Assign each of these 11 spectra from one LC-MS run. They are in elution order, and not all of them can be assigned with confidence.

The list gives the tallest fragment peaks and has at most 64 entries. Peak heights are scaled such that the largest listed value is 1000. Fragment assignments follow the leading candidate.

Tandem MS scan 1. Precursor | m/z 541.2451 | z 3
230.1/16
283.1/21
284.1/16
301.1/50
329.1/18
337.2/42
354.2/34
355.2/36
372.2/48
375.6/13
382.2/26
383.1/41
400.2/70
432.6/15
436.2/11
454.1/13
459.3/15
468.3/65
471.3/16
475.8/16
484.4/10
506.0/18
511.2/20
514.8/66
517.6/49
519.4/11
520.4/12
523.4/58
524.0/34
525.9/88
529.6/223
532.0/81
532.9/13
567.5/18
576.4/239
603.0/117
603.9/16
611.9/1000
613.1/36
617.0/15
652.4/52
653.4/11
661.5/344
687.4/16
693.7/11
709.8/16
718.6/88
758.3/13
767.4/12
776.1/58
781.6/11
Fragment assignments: y8++ (468.3) | y9++ +D (525.9) | y10++ +T (576.4) | y11++ +A (611.9) | y12++ +V (661.5) | y13++ +N (718.6) | y14++ +N[Deamidated] (776.1) | b3 +AN[Deamidated]N (301.1) | b4 +V (400.2) | b4-H2O (382.2) | b4-NH3 (383.1) | a4 (372.2) | y11-H2O++ or y11-NH3++ (603.0)
Possible sequences:
#1 AN[Deamidated]NVATDANHSYTSR - low
#2 ANN[Deamidated]VATDANHSYTSR - low
The site of the modification is ambiguous.

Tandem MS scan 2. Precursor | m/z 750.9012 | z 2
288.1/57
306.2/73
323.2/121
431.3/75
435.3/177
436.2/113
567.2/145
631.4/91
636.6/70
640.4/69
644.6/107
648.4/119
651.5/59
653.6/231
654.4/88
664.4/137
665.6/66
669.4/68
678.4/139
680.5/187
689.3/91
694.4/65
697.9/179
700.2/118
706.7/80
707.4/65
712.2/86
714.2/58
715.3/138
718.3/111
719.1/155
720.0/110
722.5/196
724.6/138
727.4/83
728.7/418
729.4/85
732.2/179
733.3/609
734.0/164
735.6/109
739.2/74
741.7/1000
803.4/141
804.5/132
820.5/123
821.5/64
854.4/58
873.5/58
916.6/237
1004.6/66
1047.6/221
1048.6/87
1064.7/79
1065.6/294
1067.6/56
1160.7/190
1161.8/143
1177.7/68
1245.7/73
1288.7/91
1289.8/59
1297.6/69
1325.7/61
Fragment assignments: y3 +PYR (435.3) | y5 +GR (648.4) | y7 +AT (820.5) | y9 +MI (1064.7) | y10 +I (1177.7) | y11++ +Q (653.6) | b3 +GHQ (323.2) | b4 +I (436.2) | b5 +M (567.2) | b6 +I (680.5) | b10 (1065.6) | b12 +PY (1325.7) | y5-NH3 (631.4) | y7-NH3 (803.4) | y10-NH3 (1160.7) | y11-NH3 (1288.7) | b3-NH3 (306.2) | b7-H2O (733.3) | a12 (1297.6) | b10-H2O or y9-NH3 (1047.6) | p-H2O++ (741.7) | y7 13C (821.5) | y10-NH3 13C (1161.8) | y11-NH3 13C (1289.8)
Possible sequences:
#1 GHQIMIATGRPYR as its M+1 isotope - very high
Modified residues: none
Share of listed intensity explained: 50%

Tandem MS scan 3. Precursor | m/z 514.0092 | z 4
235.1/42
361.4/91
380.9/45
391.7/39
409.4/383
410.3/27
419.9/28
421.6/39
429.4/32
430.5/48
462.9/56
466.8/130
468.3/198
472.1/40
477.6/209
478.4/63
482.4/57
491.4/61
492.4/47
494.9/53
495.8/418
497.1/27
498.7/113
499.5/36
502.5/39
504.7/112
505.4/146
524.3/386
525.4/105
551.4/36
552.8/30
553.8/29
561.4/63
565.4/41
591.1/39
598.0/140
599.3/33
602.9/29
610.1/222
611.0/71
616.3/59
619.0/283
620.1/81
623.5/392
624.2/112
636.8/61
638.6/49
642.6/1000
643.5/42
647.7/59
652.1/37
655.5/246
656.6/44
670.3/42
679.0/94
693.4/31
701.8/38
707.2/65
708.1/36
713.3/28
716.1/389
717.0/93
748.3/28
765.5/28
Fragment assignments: nothing assigned
Possible sequences: no reliable match

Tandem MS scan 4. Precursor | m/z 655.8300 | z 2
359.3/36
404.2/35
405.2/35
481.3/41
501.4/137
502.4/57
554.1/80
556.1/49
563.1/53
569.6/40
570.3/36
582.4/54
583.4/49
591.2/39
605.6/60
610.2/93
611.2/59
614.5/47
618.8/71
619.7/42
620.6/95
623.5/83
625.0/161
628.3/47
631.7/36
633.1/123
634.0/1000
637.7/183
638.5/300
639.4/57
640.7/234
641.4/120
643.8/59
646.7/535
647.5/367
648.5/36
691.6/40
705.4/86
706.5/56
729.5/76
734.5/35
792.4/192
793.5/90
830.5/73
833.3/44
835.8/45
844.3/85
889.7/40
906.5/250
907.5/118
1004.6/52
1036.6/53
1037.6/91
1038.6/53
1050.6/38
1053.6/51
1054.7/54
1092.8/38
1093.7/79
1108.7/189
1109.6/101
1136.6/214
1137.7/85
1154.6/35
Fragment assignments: y5 (501.4) | y7 +GF (705.4) | y8 +S (792.4) | y9 +N (906.5) | y10 +F (1053.6) | p-H2O++ (646.7) | y5 13C (502.4) | y8 13C (793.5) | y9 13C (907.5)
Possible sequences:
#1 ANAFNSGFPASVK as its M+1 isotope - high
#2 AN[Deamidated]AFNSGFPASVK - very low
A deamidated peptide is hard to tell from a heavier isotope of the unmodified one.
Modified residues: none
Share of listed intensity explained: 22%

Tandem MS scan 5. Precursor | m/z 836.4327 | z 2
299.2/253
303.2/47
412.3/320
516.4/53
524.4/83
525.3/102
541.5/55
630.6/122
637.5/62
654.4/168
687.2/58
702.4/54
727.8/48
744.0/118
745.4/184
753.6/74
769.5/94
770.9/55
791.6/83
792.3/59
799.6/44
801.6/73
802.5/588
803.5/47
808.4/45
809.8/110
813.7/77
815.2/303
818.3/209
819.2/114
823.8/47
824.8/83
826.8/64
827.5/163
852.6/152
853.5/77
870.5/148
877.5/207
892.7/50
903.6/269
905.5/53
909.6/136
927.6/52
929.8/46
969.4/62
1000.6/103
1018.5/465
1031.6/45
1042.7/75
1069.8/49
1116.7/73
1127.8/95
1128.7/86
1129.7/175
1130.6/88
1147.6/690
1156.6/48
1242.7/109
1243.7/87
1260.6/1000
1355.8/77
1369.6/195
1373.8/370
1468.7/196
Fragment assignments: nothing assigned
Possible sequences: no confident match

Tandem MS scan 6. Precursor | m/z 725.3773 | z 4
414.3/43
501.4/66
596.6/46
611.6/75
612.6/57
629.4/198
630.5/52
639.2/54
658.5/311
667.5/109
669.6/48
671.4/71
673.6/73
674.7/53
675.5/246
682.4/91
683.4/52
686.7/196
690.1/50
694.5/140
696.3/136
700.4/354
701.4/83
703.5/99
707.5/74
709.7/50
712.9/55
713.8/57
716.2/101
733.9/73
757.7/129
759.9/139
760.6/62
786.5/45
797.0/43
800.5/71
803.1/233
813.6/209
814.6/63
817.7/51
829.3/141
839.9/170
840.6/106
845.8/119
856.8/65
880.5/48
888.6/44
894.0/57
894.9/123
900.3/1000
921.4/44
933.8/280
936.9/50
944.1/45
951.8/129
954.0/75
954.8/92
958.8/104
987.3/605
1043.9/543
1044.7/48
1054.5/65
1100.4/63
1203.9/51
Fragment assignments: y4 (414.3) | y5 +S (501.4) | y6 +Q (629.4) | y7 +A (700.4) | y8 +L (813.6) | y17++ (888.6) | b17++ (894.0) | b18++ +E (958.8) | b19++ +G (987.3) | b19+++ (658.5) | b20++ +I (1043.9) | b22+++ +LA (757.7) | y7-H2O (682.4) | b24+++ or b16-NH3++ (829.3) | y6 13C (630.5) | y7 13C (701.4) | y8 13C (814.6)
Possible sequences:
#1 [Carbamidomethyl]-SPFGGGVHTPELHADNLEGILAQSPGLK - very low
#2 SPFGGGVH[Carbamidomethyl]TPELHADNLEGILAQSPGLK - very low
#3 SPFGGGVHTPELHAD[Carbamidomethyl]NLEGILAQSPGLK - very low
#4 SPFGGGVHTPELH[Carbamidomethyl]ADNLEGILAQSPGLK - very low
The site of the modification is ambiguous.

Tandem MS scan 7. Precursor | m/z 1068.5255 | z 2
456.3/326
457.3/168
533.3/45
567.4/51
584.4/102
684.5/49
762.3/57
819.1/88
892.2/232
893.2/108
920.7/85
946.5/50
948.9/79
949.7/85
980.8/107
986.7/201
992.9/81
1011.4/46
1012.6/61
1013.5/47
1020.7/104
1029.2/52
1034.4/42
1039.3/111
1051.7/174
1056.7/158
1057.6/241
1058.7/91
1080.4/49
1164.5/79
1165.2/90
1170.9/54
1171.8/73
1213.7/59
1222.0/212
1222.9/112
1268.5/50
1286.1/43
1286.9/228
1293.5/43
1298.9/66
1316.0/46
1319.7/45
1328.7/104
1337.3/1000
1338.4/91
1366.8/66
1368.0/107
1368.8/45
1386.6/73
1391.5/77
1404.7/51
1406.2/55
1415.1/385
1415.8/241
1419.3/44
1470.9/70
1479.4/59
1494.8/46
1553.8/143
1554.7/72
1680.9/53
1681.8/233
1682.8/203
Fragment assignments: y4 (456.3) | y5 +Q (584.4) | y9 (1056.7) | y11 +QN (1298.9) | b8 (1080.4) | b13 (1680.9) | y5-NH3 (567.4)
Possible sequences:
#1 [Carbamidomethyl]-LLEFYDQNPDFIQPPSR - very low
#2 LLEFYD[Carbamidomethyl]QNPDFIQPPSR - very low
The site of the modification is ambiguous.

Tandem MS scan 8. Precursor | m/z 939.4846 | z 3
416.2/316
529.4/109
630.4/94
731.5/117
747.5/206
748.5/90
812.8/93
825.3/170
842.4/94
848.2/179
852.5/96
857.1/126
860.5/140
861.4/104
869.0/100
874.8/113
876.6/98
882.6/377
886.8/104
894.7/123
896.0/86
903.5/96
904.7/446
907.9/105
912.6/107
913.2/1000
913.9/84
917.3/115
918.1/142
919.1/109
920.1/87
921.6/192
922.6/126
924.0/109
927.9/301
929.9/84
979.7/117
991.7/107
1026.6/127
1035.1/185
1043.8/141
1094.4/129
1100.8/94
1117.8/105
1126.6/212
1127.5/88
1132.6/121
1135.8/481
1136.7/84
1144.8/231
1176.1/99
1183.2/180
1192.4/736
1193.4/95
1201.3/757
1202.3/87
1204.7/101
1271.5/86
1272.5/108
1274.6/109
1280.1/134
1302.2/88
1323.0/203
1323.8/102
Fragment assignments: y4 (416.2) | y5 +L (529.4) | y6 +T (630.4) | y7 +T (731.5) | y8 +E (860.5) | y9 +M (991.7) | y17++ (917.3) | b16++ (857.1) | b17++ +L (913.2) | b19++ +ME (1043.8) | b21++ +TT (1144.8) | b22++ +L (1201.3) | y8-H2O (842.4) | b17-H2O++ (904.7) | b21-H2O++ (1135.8)
Possible sequences:
#1 EIANQVLDTKAETVEALMETTLPN[Deamidated]GK - very low

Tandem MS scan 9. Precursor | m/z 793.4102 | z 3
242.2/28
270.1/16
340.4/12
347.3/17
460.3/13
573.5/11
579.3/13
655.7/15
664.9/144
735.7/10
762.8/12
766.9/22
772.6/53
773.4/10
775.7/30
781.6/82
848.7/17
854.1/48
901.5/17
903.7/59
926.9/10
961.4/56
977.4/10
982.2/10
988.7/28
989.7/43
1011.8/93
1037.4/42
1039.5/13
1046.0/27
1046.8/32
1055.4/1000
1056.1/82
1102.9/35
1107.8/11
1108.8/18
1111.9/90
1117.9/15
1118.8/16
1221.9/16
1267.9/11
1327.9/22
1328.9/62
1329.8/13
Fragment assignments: y14++ (854.1) | y15++ +V (903.7) | y16++ +D (961.4) | y17++ +T (1011.8) | y18++ +S (1055.4) | y19++ +L (1111.9) | y18-H2O++ (1046.0)
Possible sequences:
#1 [Carbamidomethyl]-VLSTDVTNSHDINELYLFLK - very low

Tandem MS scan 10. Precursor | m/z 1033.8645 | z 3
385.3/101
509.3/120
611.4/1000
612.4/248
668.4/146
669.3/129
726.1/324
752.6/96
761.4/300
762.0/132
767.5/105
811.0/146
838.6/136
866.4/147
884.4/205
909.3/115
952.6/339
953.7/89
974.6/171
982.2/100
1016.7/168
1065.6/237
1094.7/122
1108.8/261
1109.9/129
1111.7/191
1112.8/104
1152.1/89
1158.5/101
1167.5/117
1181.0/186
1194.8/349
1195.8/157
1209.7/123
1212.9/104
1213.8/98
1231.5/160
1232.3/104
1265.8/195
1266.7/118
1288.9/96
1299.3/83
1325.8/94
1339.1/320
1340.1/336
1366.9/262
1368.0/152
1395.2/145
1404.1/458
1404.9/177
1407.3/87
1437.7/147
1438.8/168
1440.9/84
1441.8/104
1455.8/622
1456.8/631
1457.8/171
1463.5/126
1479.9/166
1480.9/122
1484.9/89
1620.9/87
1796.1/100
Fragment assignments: y5 (668.4) | y6 +V (767.5) | y7 +A (838.6) | y8 +N (952.6) | y9 +I (1065.6) | y10 +E (1194.8) | y11 +A (1265.8) | y12 +T (1366.9) | y13 +L (1479.9) | y20++ (1108.8) | y21++ +S (1152.1) | y22++ +G (1181.0) | y23++ +T (1231.5) | y24++ +D (1288.9) | y25++ +T (1339.1) | y26++ +E (1404.1) | y27+++ +H (982.2) | b8 (884.4) | b11 +PEV (1209.7) | b13++ +QI (726.1) | b14++ +A (761.4) | b15 +V (1620.9) | b15++ (811.0) | b22++ (1167.5) | b8-H2O (866.4) | b14-H2O++ (752.6) | b27++ or y27-H2O++ (1463.5) | y10 13C (1195.8) | y11 13C (1266.7) | y12 13C (1368.0) | y13 13C (1480.9)
Possible sequences:
#1 [Carbamidomethyl]-VHETDTGSPEVQIAVLTAEINAVNEHLR - low
#2 VH[Carbamidomethyl]ETDTGSPEVQIAVLTAEINAVNEHLR - very low
The site of the modification is ambiguous.

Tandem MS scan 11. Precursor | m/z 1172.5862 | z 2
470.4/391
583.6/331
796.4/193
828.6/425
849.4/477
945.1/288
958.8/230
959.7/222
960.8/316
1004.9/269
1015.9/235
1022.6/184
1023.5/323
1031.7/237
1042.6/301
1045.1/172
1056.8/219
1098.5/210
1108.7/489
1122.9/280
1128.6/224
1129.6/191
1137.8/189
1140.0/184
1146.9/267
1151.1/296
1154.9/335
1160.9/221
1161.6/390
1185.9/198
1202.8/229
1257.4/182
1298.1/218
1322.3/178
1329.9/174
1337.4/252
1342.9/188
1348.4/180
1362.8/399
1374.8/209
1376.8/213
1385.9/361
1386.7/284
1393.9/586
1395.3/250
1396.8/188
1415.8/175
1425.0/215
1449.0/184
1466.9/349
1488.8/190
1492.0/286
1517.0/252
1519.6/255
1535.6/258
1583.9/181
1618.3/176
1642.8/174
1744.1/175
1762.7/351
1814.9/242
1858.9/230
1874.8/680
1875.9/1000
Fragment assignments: nothing assigned
Possible sequences: not identified

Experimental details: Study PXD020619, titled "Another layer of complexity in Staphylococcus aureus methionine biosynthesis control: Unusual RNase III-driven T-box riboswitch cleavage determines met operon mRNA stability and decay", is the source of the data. This one is from Staphylococcus aureus subsp. aureus str. Newman. Recorded for this sample: strain: Newman; material: cells; medium: chemically defined medium without methionine; treatment: methionine addition after methionine deprivation; dose: 10 mM methionine; time: 240 min after methionine addition; method: Orbitrap Elite, label-free. Protein digestion was performed with trypsin. The fragmentation method was CID. Fragment masses are of low resolution, good to about 0.5 m/z.